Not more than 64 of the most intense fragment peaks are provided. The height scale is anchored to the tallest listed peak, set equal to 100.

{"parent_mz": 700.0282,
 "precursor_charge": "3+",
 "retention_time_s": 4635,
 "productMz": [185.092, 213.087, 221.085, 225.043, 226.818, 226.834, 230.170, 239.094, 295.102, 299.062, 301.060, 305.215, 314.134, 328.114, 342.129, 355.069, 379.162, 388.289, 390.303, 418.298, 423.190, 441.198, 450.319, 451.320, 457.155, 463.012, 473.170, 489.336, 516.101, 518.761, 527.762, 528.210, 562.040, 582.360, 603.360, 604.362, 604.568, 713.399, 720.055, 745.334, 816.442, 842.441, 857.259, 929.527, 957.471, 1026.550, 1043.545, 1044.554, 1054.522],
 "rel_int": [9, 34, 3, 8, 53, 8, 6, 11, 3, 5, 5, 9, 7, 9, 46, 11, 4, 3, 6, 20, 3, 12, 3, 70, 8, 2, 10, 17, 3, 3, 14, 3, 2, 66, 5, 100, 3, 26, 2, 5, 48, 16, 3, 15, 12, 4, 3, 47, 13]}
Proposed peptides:
1) [TMTpro]-LADPDLDPDEMMK[TMTpro]: secure
Mods: a TMTpro tag on the N-terminus and a TMTpro tag on K13; Molecular formula: C78[13C]14H150N16[15N]4O30S2; Intensity explained: 79%; Cleavages seen: 11 of 12; Protein match: ABC transporter, ATP-binding protein (Bd1414, Q6MN48); Position in protein: 106-118; Taxon: Bdellovibrio bacteriovorus; Neutral mass: 2097.063 Da; Order not shown by the fragments: P4-D5
Assignments: {"y1 +K[TMTpro]": 451.320, "y2 +M": 582.360, "y3 +M": 713.399, "y4 +E": 842.441, "y5 +D": 957.471, "y6 +P": 1054.522, "y6^2+": 527.762, "b1 +[TMTpro]-L": 418.298, "b2 +A": 489.336, "b3 +D": 604.362, "b5 +PD": 816.442, "b6 +L": 929.527, "b7 +D": 1044.554, "y6-18^2+": 518.761, "b7-18": 1026.550, "a1": 390.303, "internal-DP-28": 185.092, "internal-DP": 213.087, "internal-DPD": 328.114, "internal-PDE": 342.129, "internal-DPDL": 441.198, "internal-DPDE": 457.155, "internal-PDEM": 473.170, "whole tag": 305.215}

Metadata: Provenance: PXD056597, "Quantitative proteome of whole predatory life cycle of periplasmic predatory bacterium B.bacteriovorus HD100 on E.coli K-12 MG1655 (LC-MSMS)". The origin of the sample is Bdellovibrio bacteriovorus HD100. Recorded for this sample: strain: HD100 and K-12 MG1655; material: cell pellet; genotype: wild type; medium: Ca/HEPES buffer. The digest was prepared with trypsin. Spectrometer: Orbitrap Fusion Lumos.